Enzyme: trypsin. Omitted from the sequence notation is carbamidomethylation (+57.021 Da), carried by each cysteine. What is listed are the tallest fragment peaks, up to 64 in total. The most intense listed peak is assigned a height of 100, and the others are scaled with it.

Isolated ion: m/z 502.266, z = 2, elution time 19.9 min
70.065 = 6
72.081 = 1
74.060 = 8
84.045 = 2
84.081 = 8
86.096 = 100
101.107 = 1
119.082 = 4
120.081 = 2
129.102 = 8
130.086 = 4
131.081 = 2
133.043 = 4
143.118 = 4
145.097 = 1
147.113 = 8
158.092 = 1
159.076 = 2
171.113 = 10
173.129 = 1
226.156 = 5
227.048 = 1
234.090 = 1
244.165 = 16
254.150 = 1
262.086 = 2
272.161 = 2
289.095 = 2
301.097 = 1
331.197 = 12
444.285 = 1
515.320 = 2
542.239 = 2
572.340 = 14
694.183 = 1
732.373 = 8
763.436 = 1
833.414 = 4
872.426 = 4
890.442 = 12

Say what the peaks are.
147.113 y1+, 244.165 y2+, 331.197 y3+, 444.285 y4+, 515.320 y5+, 572.340 y6+, 732.373 y7+, 833.414 y8+, 890.442 y9+, 171.113 b2+, 272.161 b3+, 129.102 y1-H2O+, 130.086 y1-NH3+, 226.156 y2-H2O+, 872.426 y9-H2O+, 254.150 b3-H2O+, 542.239 b6-H2O+, 143.118 a2+, 131.081 int. GT-CO, 159.076 int. GT, 234.090 int. TC-CO, 262.086 int. TC, 289.095 int. CGA, 70.065 immonium P, 74.060 immonium T, 84.081 immonium K-NH3, 86.096 immonium L/I, 101.107 immonium K, 133.043 immonium C(cam)

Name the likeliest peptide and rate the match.
IGTCGAISPK, near certain, 99%